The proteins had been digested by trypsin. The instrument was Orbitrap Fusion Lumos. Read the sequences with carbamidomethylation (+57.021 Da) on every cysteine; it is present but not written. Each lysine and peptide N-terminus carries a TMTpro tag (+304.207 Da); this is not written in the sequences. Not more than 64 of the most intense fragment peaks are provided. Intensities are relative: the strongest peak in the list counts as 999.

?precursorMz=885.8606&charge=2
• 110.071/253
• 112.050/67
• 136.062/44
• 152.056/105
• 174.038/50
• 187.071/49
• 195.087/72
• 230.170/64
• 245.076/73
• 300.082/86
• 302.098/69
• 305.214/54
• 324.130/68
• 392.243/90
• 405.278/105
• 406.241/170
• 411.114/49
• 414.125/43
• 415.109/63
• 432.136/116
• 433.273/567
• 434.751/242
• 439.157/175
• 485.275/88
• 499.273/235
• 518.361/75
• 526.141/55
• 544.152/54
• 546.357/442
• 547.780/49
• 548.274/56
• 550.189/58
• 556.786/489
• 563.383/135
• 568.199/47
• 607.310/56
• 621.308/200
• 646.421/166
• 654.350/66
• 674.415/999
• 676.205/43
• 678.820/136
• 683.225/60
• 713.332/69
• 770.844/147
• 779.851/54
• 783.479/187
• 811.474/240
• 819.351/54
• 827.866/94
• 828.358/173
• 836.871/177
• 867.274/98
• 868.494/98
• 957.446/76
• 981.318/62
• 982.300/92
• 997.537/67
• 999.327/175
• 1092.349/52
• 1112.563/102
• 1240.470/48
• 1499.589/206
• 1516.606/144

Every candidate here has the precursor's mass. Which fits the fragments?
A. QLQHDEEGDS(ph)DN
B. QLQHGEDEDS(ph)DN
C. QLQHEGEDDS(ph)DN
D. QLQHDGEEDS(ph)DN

QLQHGEDEDS(ph)DN, choice B. Matching the b and y ions to the spectrum gives 6 for A, 11 for B, 8 for C and 8 for D.

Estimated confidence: 99%
Assigned peaks:
m/z 110.071: imm. H
m/z 187.071: int(GE)
m/z 195.087: int(HG)
m/z 245.076: int(ED)
m/z 302.098: int(GED)
m/z 305.214: cleaved tag
m/z 324.130: int(HGE)
m/z 405.278: a1
m/z 432.136: y4-H3PO4
m/z 433.273: b1
m/z 439.157: int(HGED)
m/z 499.273: b6^2
m/z 518.361: a2
m/z 546.357: b2
m/z 547.780: b7-H2O^2
m/z 548.274: b7-NH3^2
m/z 556.786: b7^2
m/z 621.308: b8^2
m/z 646.421: a3
m/z 674.415: b3
m/z 676.205: y6-H3PO4
m/z 678.820: b9^2
m/z 713.332: b10-H3PO4^2
m/z 770.844: b11-H3PO4^2
m/z 783.479: a4
m/z 811.474: b4
m/z 836.871: p-H3PO4^2
m/z 868.494: b5
m/z 997.537: b6
m/z 999.327: y9-H3PO4
m/z 1112.563: b7
m/z 1240.470: y11-H3PO4